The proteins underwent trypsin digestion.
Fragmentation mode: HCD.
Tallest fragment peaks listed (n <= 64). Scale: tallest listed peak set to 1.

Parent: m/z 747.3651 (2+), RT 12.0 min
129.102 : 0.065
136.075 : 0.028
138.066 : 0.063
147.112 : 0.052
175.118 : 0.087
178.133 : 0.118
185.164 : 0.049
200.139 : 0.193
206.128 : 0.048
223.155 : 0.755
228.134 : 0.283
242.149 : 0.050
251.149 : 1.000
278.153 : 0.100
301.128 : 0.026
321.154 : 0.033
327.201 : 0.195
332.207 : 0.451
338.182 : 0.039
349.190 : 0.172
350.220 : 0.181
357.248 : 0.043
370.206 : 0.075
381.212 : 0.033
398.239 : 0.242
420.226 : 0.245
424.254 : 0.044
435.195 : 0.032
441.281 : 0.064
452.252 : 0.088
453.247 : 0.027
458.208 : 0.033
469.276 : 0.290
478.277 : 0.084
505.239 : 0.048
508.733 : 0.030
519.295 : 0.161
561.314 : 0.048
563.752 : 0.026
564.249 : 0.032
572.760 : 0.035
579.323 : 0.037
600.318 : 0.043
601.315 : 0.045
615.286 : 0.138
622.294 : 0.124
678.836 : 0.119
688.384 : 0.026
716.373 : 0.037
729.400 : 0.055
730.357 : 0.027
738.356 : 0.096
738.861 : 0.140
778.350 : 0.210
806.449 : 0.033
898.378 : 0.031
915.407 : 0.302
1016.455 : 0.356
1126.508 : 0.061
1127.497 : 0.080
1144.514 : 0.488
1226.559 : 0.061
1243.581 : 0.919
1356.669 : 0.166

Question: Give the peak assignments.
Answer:
- y1, 175.118
- y2, 338.182
- y4, 615.286
- y5, 778.350
- y6, 915.407
- y6^2, 458.208
- y7, 1016.455
- y7^2, 508.733
- y8, 1144.514
- y8^2, 572.760
- y9, 1243.581
- y9^2, 622.294
- y10, 1356.669
- y10^2, 678.836
- b2, 251.149
- b3, 350.220
- b4, 478.277
- b5, 579.323
- y2-17, 321.154
- y3-17, 435.195
- y6-17, 898.378
- y8-18, 1126.508
- y8-17, 1127.497
- y8-18^2, 563.752
- y8-17^2, 564.249
- y9-17, 1226.559
- b3-18, 332.207
- b5-18, 561.314
- a2, 223.155
- prec-18^2, 738.356
- internal VQ-28, 200.139
- internal VQ, 228.134
- internal HY, 301.128
- imm Y, 136.075
- prec-18^2 iso1, 738.861

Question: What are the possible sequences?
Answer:
- HLVQTHYYNYR, 0.99

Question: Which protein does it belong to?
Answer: Ribonuclease P protein subunit p40 (RPP40, O75818), residues 31 to 41.

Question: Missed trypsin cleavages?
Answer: Zero missed sites.

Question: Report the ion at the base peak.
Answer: The identity of the m/z 251.149 peak is b2: the first 2 residues (HL), charge 1+.